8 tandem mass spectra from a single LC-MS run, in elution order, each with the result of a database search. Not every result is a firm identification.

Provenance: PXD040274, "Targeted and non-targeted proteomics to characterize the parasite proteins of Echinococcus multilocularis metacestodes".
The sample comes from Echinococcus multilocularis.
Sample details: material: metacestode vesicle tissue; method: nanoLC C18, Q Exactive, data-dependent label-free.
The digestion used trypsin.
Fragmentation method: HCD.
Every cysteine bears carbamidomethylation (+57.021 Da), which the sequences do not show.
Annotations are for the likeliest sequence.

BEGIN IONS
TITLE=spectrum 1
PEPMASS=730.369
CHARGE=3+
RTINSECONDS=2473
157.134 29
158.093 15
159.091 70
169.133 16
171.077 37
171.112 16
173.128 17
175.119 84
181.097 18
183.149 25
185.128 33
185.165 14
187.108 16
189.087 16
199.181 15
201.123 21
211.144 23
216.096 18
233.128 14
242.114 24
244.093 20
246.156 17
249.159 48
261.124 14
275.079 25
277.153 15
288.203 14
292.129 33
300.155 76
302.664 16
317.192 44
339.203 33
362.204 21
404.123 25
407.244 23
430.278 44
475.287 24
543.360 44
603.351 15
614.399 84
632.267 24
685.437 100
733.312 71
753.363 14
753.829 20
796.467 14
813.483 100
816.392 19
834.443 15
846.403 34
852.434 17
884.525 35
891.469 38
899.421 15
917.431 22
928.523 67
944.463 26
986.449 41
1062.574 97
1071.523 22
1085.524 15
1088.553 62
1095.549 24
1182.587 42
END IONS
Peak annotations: imm(W) 159.09, b2-H2O 171.08, b2 189.09, y3 362.20, y7++ 407.24, y4 475.29, y5 603.35, y7 813.48, y8 884.53
Proposed sequence: TSSPYSFGWYQAPLQLSQK isolated at M+1 [80%]

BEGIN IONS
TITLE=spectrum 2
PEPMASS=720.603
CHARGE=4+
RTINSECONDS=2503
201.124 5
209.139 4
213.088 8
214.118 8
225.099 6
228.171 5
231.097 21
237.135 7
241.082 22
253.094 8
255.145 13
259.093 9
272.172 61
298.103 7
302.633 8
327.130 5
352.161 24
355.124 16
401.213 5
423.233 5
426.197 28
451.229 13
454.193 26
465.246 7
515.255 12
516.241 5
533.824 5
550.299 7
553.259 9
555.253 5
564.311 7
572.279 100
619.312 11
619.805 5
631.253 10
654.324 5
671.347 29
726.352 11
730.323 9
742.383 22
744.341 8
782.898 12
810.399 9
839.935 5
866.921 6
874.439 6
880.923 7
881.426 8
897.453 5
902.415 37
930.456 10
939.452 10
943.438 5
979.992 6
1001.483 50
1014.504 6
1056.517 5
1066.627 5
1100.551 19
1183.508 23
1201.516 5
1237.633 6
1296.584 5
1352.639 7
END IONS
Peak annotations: internal HV-CO 209.14, internal GGV 214.12, internal DH-CO 225.10, internal VK 228.17, a2 231.10, internal HV 237.14, b2-H2O 241.08, internal DH 253.09, y2-NH3 255.15, b2 259.09, y2 272.17, b3-H2O 298.10, internal VDH 352.16, b4-H2O 355.12, y3 401.21, internal VDHV 451.23, b5-H2O 454.19, internal IVDH 465.25, y4 515.26, b6-H2O 553.26, y5-NH3 555.25, y5 572.28, y11++ 619.31, y6-NH3 654.32, y6 671.35, y13++ 726.35, y7 742.38, y14++ 782.90, b8-H2O 810.40, b16-H2O++ 880.92, b16-H2O++ isotope 881.43, y8 902.42, b17-H2O++ 930.46, b17++ 939.45, b18-H2O++ 979.99, y9 1001.48, y10 1100.55, b11-H2O 1183.51, b11 1201.52, b12-H2O 1296.58, y12 1352.64
Proposed sequence: EEGGVVKEEEDLIVDHVVCAVGNEPR isolated at M+1 [99%]
Formula: C121H196N34O45S
Bond coverage: 15 of 25
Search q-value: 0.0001
Species: Echinococcus multilocularis
Order not fixed by the main ion series: G3-D11, P25-R26

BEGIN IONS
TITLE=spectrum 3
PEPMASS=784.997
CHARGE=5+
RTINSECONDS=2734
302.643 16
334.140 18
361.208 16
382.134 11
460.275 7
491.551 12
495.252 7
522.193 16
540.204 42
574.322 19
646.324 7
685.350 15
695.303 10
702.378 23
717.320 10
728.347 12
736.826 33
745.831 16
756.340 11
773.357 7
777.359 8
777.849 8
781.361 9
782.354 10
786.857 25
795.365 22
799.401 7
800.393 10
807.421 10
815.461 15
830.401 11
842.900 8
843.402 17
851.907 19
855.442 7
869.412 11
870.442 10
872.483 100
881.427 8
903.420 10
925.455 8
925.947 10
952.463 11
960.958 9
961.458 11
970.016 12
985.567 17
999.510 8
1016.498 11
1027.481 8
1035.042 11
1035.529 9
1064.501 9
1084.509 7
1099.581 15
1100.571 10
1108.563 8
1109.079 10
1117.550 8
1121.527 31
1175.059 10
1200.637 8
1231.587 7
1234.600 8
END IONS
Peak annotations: y3 361.21, b3 382.13, y4 460.28, b5-H2O 522.19, b5 540.20, y5 574.32, y6-NH3 685.35, b12++ 695.30, y6 702.38, b13-H2O++ 736.83, b13++ 745.83, b14-NH3++ 786.86, b14++ 795.37, y7 815.46, b15-H2O++ 842.90, b15-H2O++ isotope 843.40, b15++ 851.91, y8 872.48, b17++ 960.96, b17++ isotope 961.46, y9 985.57, y19++ 1035.04, y20-H2O++ 1099.58
Proposed sequence: HEDGTPFKDTFNTVLFAVGRDPCITNIGLQNVDVK isolated at M+3 [90%]
Formula: C173H269N47O55S
Bond coverage: 15 of 34
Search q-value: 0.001
Species: Echinococcus multilocularis
Order not fixed by the main ion series: H1-D3, G4-T5, P6-N12, V18-N26, D33-K35

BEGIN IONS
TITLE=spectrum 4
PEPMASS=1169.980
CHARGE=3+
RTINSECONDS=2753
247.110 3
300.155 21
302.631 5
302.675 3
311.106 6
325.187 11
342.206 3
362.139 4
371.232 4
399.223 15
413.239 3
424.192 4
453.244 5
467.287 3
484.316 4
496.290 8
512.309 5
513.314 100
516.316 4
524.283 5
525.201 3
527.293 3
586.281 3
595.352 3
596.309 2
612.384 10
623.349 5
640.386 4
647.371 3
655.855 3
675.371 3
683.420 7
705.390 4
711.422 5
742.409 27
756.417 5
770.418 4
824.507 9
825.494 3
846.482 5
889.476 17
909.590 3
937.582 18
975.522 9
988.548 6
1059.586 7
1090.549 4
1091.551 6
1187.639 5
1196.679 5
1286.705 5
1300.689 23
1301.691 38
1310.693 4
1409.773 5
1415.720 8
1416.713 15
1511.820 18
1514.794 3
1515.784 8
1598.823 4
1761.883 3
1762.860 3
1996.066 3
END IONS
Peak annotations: internal VPQ 325.19, y3-NH3 371.23, internal PQVQ 453.24, y5 516.32, internal PQVQA 524.28, b4 527.29, a5 612.38, b5-NH3 623.35, b5 640.39, b13++ 655.86, a6 683.42, b14++ 705.39, b6 711.42, y7 742.41, y14++ 756.42, b7 824.51, y16-H2O++ 846.48, y8 889.48, a8 909.59, b8 937.58, y9 988.55, y10 1059.59, y11 1187.64, b11 1196.68, y12 1286.71, b13 1310.69, b14 1409.77, y14 1511.82
Proposed sequence: LRQEIALIGSDGGVLSSTVVPQVQAVFPEGALQK isolated at M+1 [90%]
Formula: C156H260N42O49
Bond coverage: 16 of 33
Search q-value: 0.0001
Species: Echinococcus multilocularis
Order not fixed by the main ion series: L1-E4, G9-D11, L15-V20, P21-Q22, P28-E29, G30-K34

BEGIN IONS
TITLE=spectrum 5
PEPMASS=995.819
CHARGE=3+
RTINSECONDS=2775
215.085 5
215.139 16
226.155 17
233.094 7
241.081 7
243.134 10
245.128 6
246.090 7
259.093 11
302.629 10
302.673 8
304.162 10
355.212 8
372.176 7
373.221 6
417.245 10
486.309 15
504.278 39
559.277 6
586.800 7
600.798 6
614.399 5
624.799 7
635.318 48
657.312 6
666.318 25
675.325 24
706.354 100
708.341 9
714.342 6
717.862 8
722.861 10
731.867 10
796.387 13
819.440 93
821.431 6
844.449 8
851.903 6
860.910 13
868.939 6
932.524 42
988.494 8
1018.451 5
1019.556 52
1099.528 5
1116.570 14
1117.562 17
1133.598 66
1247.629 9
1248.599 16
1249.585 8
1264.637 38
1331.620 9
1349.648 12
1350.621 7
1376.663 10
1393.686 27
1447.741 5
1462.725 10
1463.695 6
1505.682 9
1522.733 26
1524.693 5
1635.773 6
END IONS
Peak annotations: internal MT-H2O 215.09, internal TI 215.14, b2 226.16, internal MT 233.09, internal EE-H2O 241.08, internal IE 243.13, internal PF 245.13, internal MN 246.09, internal EE 259.09, y2 304.16, b3-H2O 355.21, internal IEE 372.18, b3 373.22, y3 417.25, b4 486.31, y4 504.28, b10++ 559.28, b5 614.40, b11++ 624.80, y5 635.32, b12-H2O++ 666.32, b12++ 675.33, y6 706.35, b13-H2O++ 722.86, b13++ 731.87, b14++ 796.39, y7 819.44, b7 844.45, b15-H2O++ 851.90, b15++ 860.91, y15++ 868.94, y8 932.52, b18-NH3++ 1018.45, y9 1019.56, y10-NH3 1116.57, b10 1117.56, y10 1133.60, b11 1248.60, y11 1264.64, b12-H2O 1331.62, b12 1349.65, y12-NH3 1376.66, y12 1393.69, b13 1462.73, y13 1522.73
Proposed sequence: KPFLKDDGSEMTIEEMNSLLAMSLER isolated at M+1 [99%]
Formula: C127H210N32O44S3
Bond coverage: 20 of 25
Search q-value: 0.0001
Species: Echinococcus multilocularis
Order not fixed by the main ion series: K1-P2, G8-E10, E25-R26

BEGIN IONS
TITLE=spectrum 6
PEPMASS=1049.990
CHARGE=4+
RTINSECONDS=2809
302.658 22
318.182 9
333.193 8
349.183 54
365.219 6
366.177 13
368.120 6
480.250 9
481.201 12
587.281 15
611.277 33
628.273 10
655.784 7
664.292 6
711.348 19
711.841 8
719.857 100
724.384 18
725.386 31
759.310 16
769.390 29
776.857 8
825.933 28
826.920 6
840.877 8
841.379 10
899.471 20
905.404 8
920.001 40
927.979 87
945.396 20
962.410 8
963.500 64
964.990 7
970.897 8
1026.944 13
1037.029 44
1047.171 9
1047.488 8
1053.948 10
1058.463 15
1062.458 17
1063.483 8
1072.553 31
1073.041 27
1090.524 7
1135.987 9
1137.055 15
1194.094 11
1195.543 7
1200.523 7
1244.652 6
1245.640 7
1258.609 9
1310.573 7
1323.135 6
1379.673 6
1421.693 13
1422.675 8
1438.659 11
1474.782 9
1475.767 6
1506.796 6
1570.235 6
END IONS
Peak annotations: internal GFI 318.18, y3 349.18, internal VPPA 365.22, b3 366.18, internal HDD 368.12, b4 481.20, y10++ 587.28, y5 611.28, b5 628.27, b10++ 655.78, y13-NH3++ 711.35, y13++ 719.86, b6 759.31, y14++ 769.39, y15++ 825.93, b13++ 840.88, b13++ isotope 841.38, y16++ 899.47, b14++ 905.40, y17++ 927.98, b7 945.40, b15++ 962.41, y18++ 963.50, b16++ 1026.94, y19++ 1037.03, b17-NH3++ 1053.95, b8 1058.46, b17++ 1062.46, y20++ 1072.55, b18++ 1135.99, y21++ 1137.06, y22++ 1194.09, b9 1195.54, y23++ 1258.61, b10 1310.57, y24++ 1323.14, y25++ 1379.67, y13-NH3 1421.69
Proposed sequence: IHDDFMWLHDQLEENEAFAGFIVPPAPPRPDFDSSR isolated at M+1 [90%]
Formula: C191H271N49O57S
Bond coverage: 24 of 35
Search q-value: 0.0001
Species: Echinococcus multilocularis
Order not fixed by the main ion series: I1-D3, P24-A26, P27-D31, F32-D33, S34-R36

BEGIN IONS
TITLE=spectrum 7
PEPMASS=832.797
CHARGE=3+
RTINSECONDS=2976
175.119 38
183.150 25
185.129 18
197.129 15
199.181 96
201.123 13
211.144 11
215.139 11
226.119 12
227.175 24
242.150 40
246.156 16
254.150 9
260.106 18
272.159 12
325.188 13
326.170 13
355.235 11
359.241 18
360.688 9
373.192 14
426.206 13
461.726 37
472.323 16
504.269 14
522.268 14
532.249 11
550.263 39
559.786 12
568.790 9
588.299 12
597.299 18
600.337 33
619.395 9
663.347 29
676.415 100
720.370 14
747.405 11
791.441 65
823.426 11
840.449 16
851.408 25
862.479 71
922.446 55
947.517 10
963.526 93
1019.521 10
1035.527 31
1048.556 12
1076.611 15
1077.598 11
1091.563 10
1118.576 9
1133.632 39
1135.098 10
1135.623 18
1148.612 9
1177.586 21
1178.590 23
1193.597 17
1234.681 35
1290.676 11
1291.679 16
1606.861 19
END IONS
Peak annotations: y1 175.12, internal IP-CO 183.15, internal AI 185.13, internal IT-H2O 197.13, a2 199.18, internal IP 211.14, internal IT 215.14, b2 227.18, y2 246.16, internal ITG-H2O 254.15, internal GMA 260.11, internal ITG 272.16, internal PID 326.17, y3 359.24, internal IGMA 373.19, y4 472.32, internal PIDSH 550.26, y5 619.40, internal PIDSHI 663.35, y6 676.42, y7 791.44, y8 862.48, y9 963.53, y10 1076.61, y11 1133.63, y22++ 1135.10, b11 1148.61, y12 1234.68, y16 1606.86
Proposed sequence: LIPIDSHIGMAITGLTADGFLLAR isolated at M+1 [99%]
Formula: C113H187N29O32S
Bond coverage: 15 of 23
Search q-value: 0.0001
Species: Echinococcus multilocularis
Order not fixed by the main ion series: P3-I8, G9-A11

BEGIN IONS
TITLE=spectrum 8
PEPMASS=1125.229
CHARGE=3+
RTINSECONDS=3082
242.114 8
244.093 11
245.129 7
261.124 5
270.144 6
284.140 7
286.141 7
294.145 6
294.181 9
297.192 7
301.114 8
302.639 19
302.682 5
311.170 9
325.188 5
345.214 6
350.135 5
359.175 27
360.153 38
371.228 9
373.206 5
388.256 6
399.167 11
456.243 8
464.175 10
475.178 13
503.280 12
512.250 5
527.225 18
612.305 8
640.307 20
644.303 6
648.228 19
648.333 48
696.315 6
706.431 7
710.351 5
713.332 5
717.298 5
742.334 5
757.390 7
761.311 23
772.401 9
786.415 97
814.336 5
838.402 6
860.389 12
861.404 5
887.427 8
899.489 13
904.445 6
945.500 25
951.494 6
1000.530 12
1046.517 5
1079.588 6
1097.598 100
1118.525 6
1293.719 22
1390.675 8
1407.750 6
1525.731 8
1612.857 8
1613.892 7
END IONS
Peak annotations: internal EN 244.09, internal LM 245.13, internal PW 284.14, internal LGD 286.14, internal PVP 294.18, internal GEN 301.11, internal NPV 311.17, internal YGE 350.14, b3 359.18, y3-NH3 371.23, y3 388.26, internal PWD 399.17, internal YGEN 464.18, y4 503.28, b5-NH3 512.25, internal PWDQ 527.23, internal PWDQI 640.31, b6 644.30, internal PTLPWD 710.35, b7 757.39, y6 786.42, b8-NH3 887.43, y7 899.49, b8 904.45, y8 1000.53, b10 1046.52, y9-H2O 1079.59, y9 1097.60, y11 1293.72, y12 1407.75
Proposed sequence: NLMLGDLFAAGGGNWVYGENPVPTLPWDQIK isolated at M+1 [85%]
Formula: C156H230N38O44S
Bond coverage: 13 of 30
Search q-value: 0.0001
Species: Echinococcus multilocularis
Order not fixed by the main ion series: N1-M3, L4-D6, G11-E19, P21-V22, P26-W27, Q29-K31